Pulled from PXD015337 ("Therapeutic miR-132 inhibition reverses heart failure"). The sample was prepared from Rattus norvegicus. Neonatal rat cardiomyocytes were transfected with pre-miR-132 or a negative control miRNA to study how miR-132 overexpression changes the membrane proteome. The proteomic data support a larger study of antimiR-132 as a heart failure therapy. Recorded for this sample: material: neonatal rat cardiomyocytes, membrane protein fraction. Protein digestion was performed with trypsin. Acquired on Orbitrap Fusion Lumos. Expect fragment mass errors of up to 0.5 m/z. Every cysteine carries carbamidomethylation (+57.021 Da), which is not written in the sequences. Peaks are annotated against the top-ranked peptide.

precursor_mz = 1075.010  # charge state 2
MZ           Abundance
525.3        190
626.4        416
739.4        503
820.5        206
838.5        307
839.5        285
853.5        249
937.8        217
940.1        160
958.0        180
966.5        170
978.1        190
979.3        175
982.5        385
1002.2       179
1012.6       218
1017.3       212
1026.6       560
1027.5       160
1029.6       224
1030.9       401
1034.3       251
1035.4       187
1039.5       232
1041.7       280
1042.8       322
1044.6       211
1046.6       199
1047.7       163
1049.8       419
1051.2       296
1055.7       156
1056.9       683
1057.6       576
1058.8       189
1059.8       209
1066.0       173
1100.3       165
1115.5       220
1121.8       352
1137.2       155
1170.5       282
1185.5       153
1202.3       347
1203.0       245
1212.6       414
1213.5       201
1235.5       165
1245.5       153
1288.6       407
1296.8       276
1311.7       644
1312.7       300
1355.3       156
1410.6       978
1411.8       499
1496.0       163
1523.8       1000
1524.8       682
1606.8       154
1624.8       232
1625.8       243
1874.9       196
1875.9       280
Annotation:
525.3: y4
626.4: y5 +T
739.4: y6 +I
838.5: y7 +V
937.8: y8 +V
1296.8: y11 +ETE
853.5: b7
982.5: b8 +E
1212.6: b10 +TE
1311.7: b11 +V
1410.6: b12 +V
1523.8: b13 +I
1624.8: b14 +T
1874.9: b16 +SY
1002.2: b17++ +Q
820.5: y7-H2O
1606.8: b14-H2O
1066.0: p-H2O++
1213.5: b10 isotope
1312.7: b11 isotope
1411.8: b12 isotope
1524.8: b13 isotope
1625.8: b14 isotope
1875.9: b16 isotope
ID: SGRYEMEETEVVITSYQK (99%)
Chemical formula: C92H145N23O34S | Calculated mass: 2148.0045 Da | Share of listed intensity explained: 46% | Bonds covered: 9 of 17 | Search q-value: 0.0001 | From protein: Non-muscle caldesmon (Cald1, Q62736) | Residues: 151-168 | Measured neutral mass: 2148.005 Da | Order not shown by the fragments: S1-E7, T9-E10, S15-Y16